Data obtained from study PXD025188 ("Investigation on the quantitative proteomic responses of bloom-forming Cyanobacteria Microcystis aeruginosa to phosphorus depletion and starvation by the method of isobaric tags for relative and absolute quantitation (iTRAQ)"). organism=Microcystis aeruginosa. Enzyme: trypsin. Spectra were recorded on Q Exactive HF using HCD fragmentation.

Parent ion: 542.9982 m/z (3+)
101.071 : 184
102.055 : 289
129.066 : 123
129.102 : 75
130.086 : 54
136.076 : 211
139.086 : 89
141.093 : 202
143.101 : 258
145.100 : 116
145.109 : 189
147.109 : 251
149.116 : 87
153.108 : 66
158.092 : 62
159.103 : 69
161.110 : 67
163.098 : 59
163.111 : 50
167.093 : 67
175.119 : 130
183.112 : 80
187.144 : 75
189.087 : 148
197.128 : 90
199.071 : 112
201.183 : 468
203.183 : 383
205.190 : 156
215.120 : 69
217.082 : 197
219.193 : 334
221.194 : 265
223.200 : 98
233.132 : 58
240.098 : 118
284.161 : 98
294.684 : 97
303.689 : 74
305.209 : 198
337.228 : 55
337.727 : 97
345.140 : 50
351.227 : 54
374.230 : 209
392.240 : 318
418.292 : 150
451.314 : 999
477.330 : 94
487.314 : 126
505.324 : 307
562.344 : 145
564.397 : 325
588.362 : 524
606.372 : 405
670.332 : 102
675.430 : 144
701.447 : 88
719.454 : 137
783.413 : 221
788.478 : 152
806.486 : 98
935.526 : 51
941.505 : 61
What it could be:
1. [iTRAQ8plex]-SLTLSEQLK[iTRAQ8plex]	0.99
Modified residues: an iTRAQ 8-plex tag on the N-terminus and an iTRAQ 8-plex tag on K9
Intensity explained: 42%
Cleavages seen: 8 of 8
From protein: Pyruvate kinase (MAE_03940, B0JN52)
Location: 2-10
Protein's organism: Microcystis aeruginosa
Observed mass: 1625.973 Da
Order not fixed by the main ion series: none
Peak annotations:
imm(Q)	101.071
imm(E)	102.055
intact tag	305.209
int(SEQ)	345.140
b1+	392.240
y1+	451.314
a2+	477.330
b2-H2O+	487.314
b2+	505.324
y2+	564.397
b3-H2O+	588.362
b3+	606.372
y3-NH3+	675.430
b4-H2O+	701.447
b4+	719.454
b5-H2O+	788.478
b5+	806.486
b6+	935.526